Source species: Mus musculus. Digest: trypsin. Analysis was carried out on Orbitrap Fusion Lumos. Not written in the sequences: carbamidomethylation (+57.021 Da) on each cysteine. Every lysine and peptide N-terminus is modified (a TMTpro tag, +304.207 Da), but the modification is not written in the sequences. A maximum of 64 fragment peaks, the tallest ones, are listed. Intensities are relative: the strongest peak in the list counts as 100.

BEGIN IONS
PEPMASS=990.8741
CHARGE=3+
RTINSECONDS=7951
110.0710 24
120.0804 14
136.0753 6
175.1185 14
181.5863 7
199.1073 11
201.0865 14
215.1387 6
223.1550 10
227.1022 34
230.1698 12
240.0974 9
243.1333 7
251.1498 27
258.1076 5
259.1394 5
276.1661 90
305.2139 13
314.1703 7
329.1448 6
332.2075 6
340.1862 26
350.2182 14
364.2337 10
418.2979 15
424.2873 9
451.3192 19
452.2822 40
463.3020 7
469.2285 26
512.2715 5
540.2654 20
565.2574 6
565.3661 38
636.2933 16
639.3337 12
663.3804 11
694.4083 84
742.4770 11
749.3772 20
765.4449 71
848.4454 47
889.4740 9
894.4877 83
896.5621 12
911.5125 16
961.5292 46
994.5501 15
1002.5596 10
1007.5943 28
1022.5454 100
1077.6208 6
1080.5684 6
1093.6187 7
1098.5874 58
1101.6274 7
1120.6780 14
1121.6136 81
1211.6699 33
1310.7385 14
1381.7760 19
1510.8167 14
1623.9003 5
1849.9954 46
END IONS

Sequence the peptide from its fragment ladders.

The precursor at m/z 990.8741, charge 3+, has a neutral mass of 2969.600 Da.

y series (read from the C-terminus; start 19.018, water plus a proton):
y1 175.1185: +156.1007 = R
y2 276.1661: +101.0476 = T
y? 565.2574: +289.0913 = maybe C(+57.02) + E; order not shown
y? 636.2933: +71.0359 = A
y? 749.3772: +113.0839 = L/I
y? 848.4454: +99.0682 = V
y? 961.5292: +113.0838 = L/I
y? 1098.5874: +137.0582 = H
y? 1211.6699: +113.0825 = L/I
y? 1310.7385: +99.0686 = V
y? 1381.7760: +71.0375 = A
y? 1510.8167: +129.0407 = E
y? 1623.9003: +113.0836 = L/I
y? 1849.9954: +226.0951 = maybe E + P; order not shown
From the end of the y ladder to the whole peptide (MH+): 1120.61 = an unread stretch

b ions, from the N-terminus, starting at a proton (1.007):
b1 452.2822: +451.2749 = F with the terminal +304.21
b2 565.3661: +113.0839 = L/I
b3 694.4083: +129.0422 = E
b4 765.4449: +71.0366 = A
b5 894.4877: +129.0428 = E
b6 1022.5454: +128.0577 = Q
b7 1121.6136: +99.0682 = V

What the steps support is FLEAEQV(226.0951 Da)LEAVLHLVLA(289.0913 Da)TR; they leave the rest open. Any L could be I.

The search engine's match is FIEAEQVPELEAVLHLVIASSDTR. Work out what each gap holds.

226.0951 = PE (calculated 226.095)
289.0913 = SSD (calculated 289.091)
The whole peptide comes to 2969.603 Da, against 2969.600 measured.

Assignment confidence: very strong, 99%
Assigned peaks: [(1022.55, "b6+"), (276.17, "y2+"), (694.41, "b3+"), (894.49, "b5+"), (1121.61, "b7+"), (765.44, "b4+"), (1098.59, "y10+"), (848.45, "y8+"), (1850.00, "y17+"), (961.53, "y9+"), (452.28, "b1+"), (565.37, "b2+"), (227.10, "internal PE"), (1211.67, "y11+"), (251.15, "internal LH"), (469.23, "internal PELE"), (340.19, "internal PEL"), (110.07, "immonium H"), (749.38, "y7+"), (540.27, "internal PELEA"), (1381.78, "y13+"), (636.29, "y6+"), (994.55, "a6+"), (175.12, "y1+"), (350.22, "internal VLH"), (1510.82, "y14+"), (201.09, "internal EA"), (120.08, "immonium F"), (1310.74, "y12+"), (305.21, "intact tag"), (639.33, "internal PELEAV"), (199.11, "internal PE-CO"), (364.23, "internal LHL"), (223.16, "internal LH-CO"), (240.10, "internal EQ-H2O"), (424.29, "a1+"), (463.30, "internal VLHL"), (243.13, "internal IE"), (314.17, "internal IEA"), (1093.62, "a7+"), (215.14, "internal IE-CO"), (329.14, "internal AEQ"), (565.26, "y5+"), (1080.57, "y10-H2O+"), (258.11, "internal EQ"), (259.14, "y2-NH3+"), (1623.90, "y15+")]